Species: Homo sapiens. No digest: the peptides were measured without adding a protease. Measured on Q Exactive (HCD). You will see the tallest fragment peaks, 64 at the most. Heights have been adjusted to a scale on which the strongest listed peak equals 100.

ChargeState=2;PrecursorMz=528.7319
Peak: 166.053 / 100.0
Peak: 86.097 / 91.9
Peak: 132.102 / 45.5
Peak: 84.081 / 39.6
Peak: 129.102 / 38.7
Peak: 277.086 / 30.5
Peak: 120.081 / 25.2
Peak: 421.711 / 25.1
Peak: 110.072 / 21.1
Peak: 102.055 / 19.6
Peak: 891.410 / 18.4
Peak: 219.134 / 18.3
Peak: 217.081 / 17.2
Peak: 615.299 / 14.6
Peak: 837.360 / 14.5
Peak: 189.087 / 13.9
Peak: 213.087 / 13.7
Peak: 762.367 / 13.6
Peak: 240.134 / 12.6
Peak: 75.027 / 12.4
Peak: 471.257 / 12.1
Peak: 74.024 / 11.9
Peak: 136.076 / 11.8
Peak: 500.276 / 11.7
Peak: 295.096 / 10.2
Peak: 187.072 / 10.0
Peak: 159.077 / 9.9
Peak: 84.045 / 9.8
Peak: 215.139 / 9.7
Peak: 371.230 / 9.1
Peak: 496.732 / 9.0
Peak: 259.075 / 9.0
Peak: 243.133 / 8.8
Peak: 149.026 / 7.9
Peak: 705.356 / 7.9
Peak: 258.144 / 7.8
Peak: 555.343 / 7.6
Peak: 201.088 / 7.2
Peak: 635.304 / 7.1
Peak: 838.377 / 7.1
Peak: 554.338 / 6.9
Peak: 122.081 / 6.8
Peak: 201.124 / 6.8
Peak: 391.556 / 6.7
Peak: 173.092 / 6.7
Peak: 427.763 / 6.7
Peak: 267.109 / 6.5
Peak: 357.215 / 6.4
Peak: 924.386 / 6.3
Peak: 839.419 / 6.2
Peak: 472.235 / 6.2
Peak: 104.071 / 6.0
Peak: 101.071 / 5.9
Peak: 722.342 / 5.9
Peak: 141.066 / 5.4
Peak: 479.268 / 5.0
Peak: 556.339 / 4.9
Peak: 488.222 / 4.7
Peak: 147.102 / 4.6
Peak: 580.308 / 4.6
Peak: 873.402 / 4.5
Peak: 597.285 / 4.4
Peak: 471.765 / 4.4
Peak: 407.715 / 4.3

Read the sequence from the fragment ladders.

The precursor is at m/z 528.7319, its charge is 2+, and its neutral mass is 1055.449 Da.

Starting from a proton (1.007), the b series reads from the N-terminus:
b2 258.144: +257.137 = maybe E + K, or R + T; order not shown
b3 371.230: +113.086 = L/I
b4 500.276: +129.046 = E
b5 615.299: +115.023 = D
b6 762.367: +147.068 = F
b7 891.410: +129.043 = E
From the final b ion to the full peptide (MH+, water subtracted): 147.04 = M(+15.99)

From these steps alone: {257.137}LEDFEM[+15.9949]. Any L could be I.

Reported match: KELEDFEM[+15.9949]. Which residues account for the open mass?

KE weighs 257.138, for the gap of 257.137.
Its calculated mass is 1055.448 Da, and the precursor gives 1055.449.

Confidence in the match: near certain, 99%
Labelled peaks: 84.045 immonium E-H2O, 84.081 immonium K-NH3, 86.097 immonium L/I, 102.055 immonium E, 120.081 immonium F, 166.053 y1, 240.134 b2-H2O, 258.144 b2, 277.086 y2-H2O, 295.096 y2, 371.230 b3, 496.732 parent-CH4SO++, 500.276 b4, 597.285 b5-H2O, 615.299 b5, 762.367 b6, 873.402 b7-H2O, 891.410 b7